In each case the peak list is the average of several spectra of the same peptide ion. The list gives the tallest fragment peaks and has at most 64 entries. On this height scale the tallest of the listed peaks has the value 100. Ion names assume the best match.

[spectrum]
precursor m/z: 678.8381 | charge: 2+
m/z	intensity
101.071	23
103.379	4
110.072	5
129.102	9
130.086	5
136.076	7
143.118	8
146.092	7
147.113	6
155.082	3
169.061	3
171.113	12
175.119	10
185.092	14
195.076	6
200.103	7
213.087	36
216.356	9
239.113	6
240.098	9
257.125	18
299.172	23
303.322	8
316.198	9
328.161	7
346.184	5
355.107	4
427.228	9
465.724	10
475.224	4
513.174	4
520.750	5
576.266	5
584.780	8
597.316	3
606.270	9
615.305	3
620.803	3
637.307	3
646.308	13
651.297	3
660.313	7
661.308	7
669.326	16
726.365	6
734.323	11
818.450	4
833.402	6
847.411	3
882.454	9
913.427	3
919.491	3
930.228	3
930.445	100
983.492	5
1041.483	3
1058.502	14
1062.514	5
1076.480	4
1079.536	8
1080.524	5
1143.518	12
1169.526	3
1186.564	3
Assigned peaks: 175.119 = y1 +R, 346.184 = y3 +NG, 475.224 = y4 +E, 606.270 = y5 +M, 734.323 = y6 +Q, 833.402 = y7 +V, 930.445 = y8 +P, 465.724 = y8++, 1058.502 = y9 +Q, 1186.564 = y10 +Q, 171.113 = b2 +VA, 299.172 = b3 +Q, 427.228 = b4 +Q, 882.454 = b8, 913.427 = y8-NH3, 1041.483 = y9-NH3, 520.750 = y9-H2O++, 1169.526 = y10-NH3, 584.780 = y10-H2O++, 620.803 = y11-NH3++, 143.118 = a2, 200.103 = AQ internal, 257.125 = QQ internal, 328.161 = AQQ internal, 101.071 = imm Q
Likeliest peptide: VAQQPVQMENGR
Reliability: very strong, 99%
Close rivals: none in contention
Modified residues: none
Residues the ladder does not order: V1-A2, N10-G11

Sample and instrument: Species sampled: Escherichia coli. Fragmentation = HCD.